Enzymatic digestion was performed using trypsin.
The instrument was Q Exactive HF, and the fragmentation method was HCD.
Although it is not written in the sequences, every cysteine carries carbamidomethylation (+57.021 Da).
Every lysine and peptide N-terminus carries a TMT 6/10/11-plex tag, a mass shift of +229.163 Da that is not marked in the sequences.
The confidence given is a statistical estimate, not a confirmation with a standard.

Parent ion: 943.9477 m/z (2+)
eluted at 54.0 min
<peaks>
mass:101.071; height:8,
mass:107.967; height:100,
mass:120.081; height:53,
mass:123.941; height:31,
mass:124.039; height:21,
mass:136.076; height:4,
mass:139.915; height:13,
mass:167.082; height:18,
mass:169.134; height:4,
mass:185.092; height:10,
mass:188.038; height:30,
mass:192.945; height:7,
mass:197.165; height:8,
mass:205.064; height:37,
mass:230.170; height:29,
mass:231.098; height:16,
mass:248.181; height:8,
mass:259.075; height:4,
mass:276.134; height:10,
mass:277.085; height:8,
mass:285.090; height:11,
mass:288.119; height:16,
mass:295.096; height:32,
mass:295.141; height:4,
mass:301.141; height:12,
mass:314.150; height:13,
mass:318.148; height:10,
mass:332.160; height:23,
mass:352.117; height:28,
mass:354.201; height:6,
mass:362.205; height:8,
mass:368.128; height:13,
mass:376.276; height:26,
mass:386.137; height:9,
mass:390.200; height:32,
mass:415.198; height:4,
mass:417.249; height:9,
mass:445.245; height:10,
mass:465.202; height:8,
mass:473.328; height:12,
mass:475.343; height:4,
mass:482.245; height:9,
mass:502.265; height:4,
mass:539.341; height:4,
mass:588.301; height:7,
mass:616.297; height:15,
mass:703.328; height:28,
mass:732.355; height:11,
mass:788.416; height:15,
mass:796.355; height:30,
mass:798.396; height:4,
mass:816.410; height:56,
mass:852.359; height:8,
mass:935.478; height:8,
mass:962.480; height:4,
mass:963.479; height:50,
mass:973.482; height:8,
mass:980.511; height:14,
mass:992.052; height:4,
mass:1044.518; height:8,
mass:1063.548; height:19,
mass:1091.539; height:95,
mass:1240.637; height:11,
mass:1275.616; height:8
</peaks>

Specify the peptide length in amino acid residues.
Residue count: 14.

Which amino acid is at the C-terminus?
Glutamate (E)

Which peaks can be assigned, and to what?
295.10 is y2+, 352.12 is y3+, 465.20 is y4+, 796.36 is y7+, 390.20 is b1+, 616.30 is b3+, 703.33 is b4+, 816.41 is b5+, 963.48 is b6+, 1091.54 is b7+, 1275.62 is b9+, 231.10 is y2-CH4SO+, 277.09 is y2-H2O+, 288.12 is y3-CH4SO+, 732.36 is y7-CH4SO+, 798.40 is b5-H2O+, 362.21 is a1+, 588.30 is a3+, 788.42 is a5+, 1063.55 is a7+, 167.08 is internal PS-H2O, 185.09 is internal PS, 205.06 is internal GM[+15.9949], 276.13 is internal FQ, 314.15 is internal PSF-H2O, 318.15 is internal LGM[+15.9949], 332.16 is internal PSF, 445.25 is internal PSFL, 502.27 is internal PSFLG, 101.07 is imm Q, 120.08 is imm F, 230.17 is cleaved tag

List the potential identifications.
CPESLFQPSFLGM[+15.9949]E
Confidence: 0.99

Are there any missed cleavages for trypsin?
The peptide contains none.

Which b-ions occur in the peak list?
b1, b3, b4, b5, b6, b7 and b9.

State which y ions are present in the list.
y2, y3, y4 and y7.